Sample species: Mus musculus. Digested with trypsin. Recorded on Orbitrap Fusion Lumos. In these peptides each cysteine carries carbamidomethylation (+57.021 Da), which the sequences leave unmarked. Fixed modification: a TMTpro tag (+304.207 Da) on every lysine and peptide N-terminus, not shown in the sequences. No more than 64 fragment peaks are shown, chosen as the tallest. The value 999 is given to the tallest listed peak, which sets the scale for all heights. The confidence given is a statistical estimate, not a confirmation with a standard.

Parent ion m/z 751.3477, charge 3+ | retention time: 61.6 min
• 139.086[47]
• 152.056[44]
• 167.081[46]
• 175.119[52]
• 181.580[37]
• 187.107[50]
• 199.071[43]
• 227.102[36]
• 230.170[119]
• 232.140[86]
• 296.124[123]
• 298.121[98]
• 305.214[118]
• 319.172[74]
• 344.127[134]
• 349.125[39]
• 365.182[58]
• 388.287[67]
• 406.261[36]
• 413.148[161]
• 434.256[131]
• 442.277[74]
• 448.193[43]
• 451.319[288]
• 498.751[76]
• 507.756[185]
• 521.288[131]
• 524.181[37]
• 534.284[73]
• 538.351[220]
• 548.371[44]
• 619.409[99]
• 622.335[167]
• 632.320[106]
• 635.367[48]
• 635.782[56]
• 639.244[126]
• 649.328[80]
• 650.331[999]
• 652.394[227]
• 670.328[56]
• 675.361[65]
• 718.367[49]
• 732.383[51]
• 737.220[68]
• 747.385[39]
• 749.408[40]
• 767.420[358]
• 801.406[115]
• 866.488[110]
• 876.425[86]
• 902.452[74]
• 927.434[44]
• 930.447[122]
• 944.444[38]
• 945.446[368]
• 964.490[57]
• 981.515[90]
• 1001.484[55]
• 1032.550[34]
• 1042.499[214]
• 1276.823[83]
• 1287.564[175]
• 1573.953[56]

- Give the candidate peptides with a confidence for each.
  ESEPES(ph)PMDVDNSK 0.99

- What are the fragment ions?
  int. EP (227.102); whole tag (305.214); int. PMD (344.127); a1 (406.261); b1 (434.256); y1 (451.319); b2 (521.288); y2 (538.351); a3 (622.335); b3-18 (632.320); y3-17 (635.367); b3 (650.331); y3 (652.394); int. PES(ph)PMD (737.220); b4 (747.385); y4-18 (749.408); y4 (767.420); y5 (866.488); b5 (876.425); b6-98 (945.446); y6-17 (964.490); y6 (981.515); b7-98 (1042.499)

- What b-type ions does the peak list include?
  b1, b2, b3, b4 and b5.

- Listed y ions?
  y1, y2, y3, y4, y5 and y6.

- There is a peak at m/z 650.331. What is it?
  It is b3 at m/z 650.331: the first 3 residues (ESE), charge 1+.

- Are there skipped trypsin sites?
  Zero missed sites.